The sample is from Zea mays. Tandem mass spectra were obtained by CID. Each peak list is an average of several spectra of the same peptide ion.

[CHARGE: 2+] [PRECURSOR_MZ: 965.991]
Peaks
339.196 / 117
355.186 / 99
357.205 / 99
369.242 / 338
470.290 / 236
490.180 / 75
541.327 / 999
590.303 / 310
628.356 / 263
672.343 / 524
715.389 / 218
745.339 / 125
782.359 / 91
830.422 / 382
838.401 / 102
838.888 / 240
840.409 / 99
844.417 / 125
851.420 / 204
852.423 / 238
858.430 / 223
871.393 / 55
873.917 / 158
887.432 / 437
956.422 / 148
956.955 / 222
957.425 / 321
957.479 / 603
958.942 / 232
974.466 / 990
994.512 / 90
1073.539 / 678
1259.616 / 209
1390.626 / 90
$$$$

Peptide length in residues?
Number of residues: 19.

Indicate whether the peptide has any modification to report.
No, none.

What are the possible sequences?
LAAITSDWVSGDSSPPLSK, high

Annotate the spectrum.
y5 (541.327) | y6 (628.356) | y7 (715.389) | y8 (830.422) | y9 (887.432) | y10 (974.466) | y11 (1073.539) | y12 (1259.616) | y16 2+ (838.401) | y17 2+ (873.917) | b4 (369.242) | b5 (470.290) | b7 (672.343) | b8 (858.430) | b9 (957.479) | b14 (1390.626) | y10-NH3 (957.425) | b8-H2O (840.409) | AAIT internal (357.205) | TSDW internal (490.180)

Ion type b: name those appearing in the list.
b4, b5, b7, b8, b9 and b14.

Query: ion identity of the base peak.
What appears at m/z 541.327 is y5, namely the last 5 residues (PPLSK), charge 1+.

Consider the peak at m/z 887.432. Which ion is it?
At m/z 887.432: y9, corresponding to the last 9 residues (GDSSPPLSK), charge 1+.

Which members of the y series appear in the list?
y5, y6, y7, y8, y9, y10, y11, y12, y16 and y17.